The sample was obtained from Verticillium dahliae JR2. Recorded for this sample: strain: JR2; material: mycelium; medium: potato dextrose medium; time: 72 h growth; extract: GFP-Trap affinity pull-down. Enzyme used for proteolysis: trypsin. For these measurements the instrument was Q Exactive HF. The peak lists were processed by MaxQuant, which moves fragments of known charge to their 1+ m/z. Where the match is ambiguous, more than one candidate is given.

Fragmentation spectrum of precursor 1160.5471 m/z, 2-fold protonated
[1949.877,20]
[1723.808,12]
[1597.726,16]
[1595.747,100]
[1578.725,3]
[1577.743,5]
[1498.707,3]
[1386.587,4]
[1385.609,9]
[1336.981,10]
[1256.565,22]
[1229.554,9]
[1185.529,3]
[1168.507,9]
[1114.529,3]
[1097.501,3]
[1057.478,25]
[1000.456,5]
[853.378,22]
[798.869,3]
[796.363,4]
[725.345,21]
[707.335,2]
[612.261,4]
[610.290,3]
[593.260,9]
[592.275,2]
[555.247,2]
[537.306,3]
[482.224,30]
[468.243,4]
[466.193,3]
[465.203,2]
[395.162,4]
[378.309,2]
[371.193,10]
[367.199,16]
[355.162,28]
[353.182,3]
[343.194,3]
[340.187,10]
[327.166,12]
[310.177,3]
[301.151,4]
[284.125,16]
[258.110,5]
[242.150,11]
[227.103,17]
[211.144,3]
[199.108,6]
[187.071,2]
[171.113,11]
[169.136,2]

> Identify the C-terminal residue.
The residue is lysine (K).

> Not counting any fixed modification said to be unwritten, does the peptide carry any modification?
The answer is yes: deamidation on N19.

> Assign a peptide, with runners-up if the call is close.
IGAEPEGAPLEAQGFGWQN[+0.9840]GYK (prob. 99%)

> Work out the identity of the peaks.
310.18 = y2, 367.20 = y3, 482.22 = y4, 610.29 = y5, 796.36 = y6, 853.38 = y7, 1000.46 = y8, 1057.48 = y9, 1185.53 = y10, 1256.57 = y11, 1385.61 = y12, 1498.71 = y13, 1595.75 = y14, 1723.81 = y16, 1949.88 = y18, 171.11 = b2, 242.15 = b3, 371.19 = b4, 468.24 = b5, 725.35 = b8, 465.20 = y4-NH3, 593.26 = y5-NH3, 1168.51 = y10-NH3, 1577.74 = y14-H2O, 1578.73 = y14-NH3, 353.18 = b4-H2O, 707.34 = b8-H2O, 187.07 = internal EG, 199.11 = internal EP-CO, 211.14 = internal PL, 227.10 = internal EP, 258.11 = internal GAE, 284.13 = internal PEG, 340.19 = internal PLE, 355.16 = internal GAEP

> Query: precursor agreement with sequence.
The m/z should be 1160.5477 in theory, so the error is -0.5 ppm.